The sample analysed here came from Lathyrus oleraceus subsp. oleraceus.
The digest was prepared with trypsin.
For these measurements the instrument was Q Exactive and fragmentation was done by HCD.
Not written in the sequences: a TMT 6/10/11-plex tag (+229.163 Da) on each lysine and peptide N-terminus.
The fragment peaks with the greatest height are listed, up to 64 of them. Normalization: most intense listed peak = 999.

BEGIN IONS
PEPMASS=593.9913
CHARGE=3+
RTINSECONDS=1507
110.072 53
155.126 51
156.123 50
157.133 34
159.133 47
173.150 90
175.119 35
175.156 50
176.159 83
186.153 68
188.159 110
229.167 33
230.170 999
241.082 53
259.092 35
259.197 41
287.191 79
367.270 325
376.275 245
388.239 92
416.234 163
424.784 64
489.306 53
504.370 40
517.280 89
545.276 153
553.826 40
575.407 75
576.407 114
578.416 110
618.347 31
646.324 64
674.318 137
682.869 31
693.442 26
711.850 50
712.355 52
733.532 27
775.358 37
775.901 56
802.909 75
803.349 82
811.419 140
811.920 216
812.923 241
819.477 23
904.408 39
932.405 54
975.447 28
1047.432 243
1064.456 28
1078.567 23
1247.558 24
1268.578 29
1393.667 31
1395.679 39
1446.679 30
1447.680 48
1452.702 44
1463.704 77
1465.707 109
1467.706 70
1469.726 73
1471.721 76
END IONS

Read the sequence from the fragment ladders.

Taking the precursor at m/z 593.9913 with its charge of 3+, we get a neutral mass of 1778.952 Da.

b series | from N-terminus | start H+ (1.007):
b1 287.191: +286.184 = G with the terminal +229.16
b2 416.234: +129.043 = E
b3 545.276: +129.042 = E
b4 674.318: +129.042 = E
b6 932.405: +258.087 = possibly E + E
b7 1047.432: +115.027 = D
What remains between the final b ion and the whole peptide (MH+, less water)? 714.52 = possibly K(+229.16) + K(+229.16)

Together the steps give GEEE[258.087 Da]D[714.52 Da], with each open stretch written as its mass.

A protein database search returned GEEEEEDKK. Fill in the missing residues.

The gap of 258.087 is EE, calculated 258.085.
The gap of 714.52 is K[TMT6plex]K[TMT6plex], calculated 714.516.
Whole peptide: calculated 1778.951 Da, measured 1778.952.

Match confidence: 99%
Fragment assignments:
m/z 376.275: y1+
m/z 733.532: y2+
m/z 367.270: y2++
m/z 424.784: y3++
m/z 489.306: y4++
m/z 553.826: y5++
m/z 618.347: y6++
m/z 682.869: y7++
m/z 287.191: b1+
m/z 416.234: b2+
m/z 545.276: b3+
m/z 674.318: b4+
m/z 932.405: b6+
m/z 1047.432: b7+
m/z 259.197: a1+
m/z 388.239: a2+
m/z 517.280: a3+
m/z 646.324: a4+
m/z 904.408: a6+
m/z 230.170: intact tag